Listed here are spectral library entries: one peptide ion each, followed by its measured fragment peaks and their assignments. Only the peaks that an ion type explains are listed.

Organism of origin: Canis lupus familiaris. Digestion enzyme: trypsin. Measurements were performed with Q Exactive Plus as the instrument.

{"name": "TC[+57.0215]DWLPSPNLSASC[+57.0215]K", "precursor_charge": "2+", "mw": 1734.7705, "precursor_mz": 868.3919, "mz": [133.043, 147.113, 159.092, 185.092, 212.103, 234.091, 248.071, 262.086, 274.120, 276.065, 302.114, 307.144, 325.187, 377.112, 394.176, 396.189, 462.145, 465.216, 509.271, 535.195, 552.242, 563.193, 658.270, 665.333, 676.274, 876.426, 963.459, 1060.509, 1173.597], "h": [8, 3, 8, 3, 6, 5, 3, 26, 5, 13, 12, 4, 6, 59, 6, 4, 8, 7, 4, 16, 14, 17, 5, 5, 7, 30, 9, 100, 11], "ann": ["C(cam) immonium", "y_1+", "W immonium", "int(PS)", "int(PN)", "a_2+", "int(SC[+57.0215])", "b_2+", "int(DW-CO)", "int(C[+57.0215]D)", "int(DW)", "y_2+", "int(PNL)", "b_3+", "y_3+", "int(PSPN)", "int(C[+57.0215]DW)", "y_4+", "int(PSPNL)", "a_4+", "y_5+", "b_4+", "b_5-H2O+", "y_6+", "b_5+", "y_8+", "y_9+", "y_10+", "y_11+"]}
Assignment confidence: very high, 99%

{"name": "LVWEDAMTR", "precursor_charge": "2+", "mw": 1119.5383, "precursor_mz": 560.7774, "mz": [84.045, 86.097, 88.040, 102.055, 159.092, 175.119, 185.165, 213.160, 259.139, 276.167, 407.207, 446.186, 478.244, 593.271, 722.314, 908.392], "h": [3, 100, 3, 2, 37, 11, 48, 9, 4, 2, 3, 3, 21, 19, 19, 36], "ann": ["E-H2O immonium", "L/I immonium", "D immonium", "E immonium", "W immonium", "y_1+", "a_2+", "b_2+", "y_2-NH3+", "y_2+", "y_3+", "y_7-NH3++", "y_4+", "y_5+", "y_6+", "y_7+"]}
Assignment confidence: very high, 99%

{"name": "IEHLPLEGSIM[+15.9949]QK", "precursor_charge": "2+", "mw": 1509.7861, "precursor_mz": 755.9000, "mz": [110.072, 129.102, 147.113, 215.139, 223.155, 251.150, 258.145, 267.109, 275.171, 340.189, 358.209, 380.193, 422.207, 465.284, 484.241, 493.278, 535.293, 615.345, 679.343, 954.525, 1018.523, 1131.594], "h": [39, 23, 12, 4, 20, 19, 6, 13, 3, 3, 5, 100, 8, 10, 3, 12, 2, 3, 6, 45, 37, 5], "ann": ["H immonium", "y_1-H2O+", "y_1+", "a_2+", "int(HL-CO)", "int(HL)", "y_2-NH3+", "int(EH)", "y_2+", "int(PLE)", "y_3-CH4SO+", "b_3+", "y_3+", "a_4+", "int(PLEGS)", "b_4+", "y_4+", "y_6-CH4SO+", "y_6+", "y_9-CH4SO+", "y_9+", "y_10+"]}
Assignment confidence: very high, 99%

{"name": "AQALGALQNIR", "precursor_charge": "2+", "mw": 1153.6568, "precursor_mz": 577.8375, "mz": [86.097, 87.056, 101.071, 143.118, 157.134, 171.112, 172.108, 175.119, 185.128, 200.103, 242.149, 243.109, 271.140, 288.201, 313.185, 402.248, 530.304, 643.389, 714.424, 771.447, 884.530, 955.568], "h": [38, 5, 11, 3, 8, 5, 7, 20, 5, 100, 11, 4, 61, 4, 5, 6, 10, 15, 14, 77, 37, 57], "ann": ["L/I immonium", "N immonium", "Q immonium", "int(LG-CO)", "int(AL-CO)", "int(LG)", "a_2+", "y_1+", "int(AL)", "b_2+", "int(LQ)", "int(QN)", "b_3+", "y_2+", "int(QAL)", "y_3+", "y_4+", "y_5+", "y_6+", "y_7+", "y_8+", "y_9+"]}
Assignment confidence: very high, 99%

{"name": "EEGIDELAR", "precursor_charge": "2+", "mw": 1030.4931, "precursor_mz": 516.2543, "mz": [86.097, 102.055, 112.087, 143.118, 159.076, 171.113, 175.119, 187.071, 231.097, 241.082, 243.133, 245.077, 246.156, 259.092, 298.103, 316.115, 358.163, 359.240, 488.283, 603.310, 716.396, 773.415], "h": [100, 20, 5, 26, 3, 6, 32, 2, 20, 14, 3, 6, 8, 4, 4, 3, 3, 9, 17, 35, 2, 18], "ann": ["L/I immonium", "a_1+", "R-NH3 immonium", "int(GI-CO)", "int(EG-CO)", "int(GI)", "y_1+", "int(EG)", "a_2+", "b_2-H2O+", "int(EL)", "int(DE)", "y_2+", "b_2+", "b_3-H2O+", "b_3+", "int(IDE)", "y_3+", "y_4+", "y_5+", "y_6+", "y_7+"]}
Assignment confidence: very high, 99%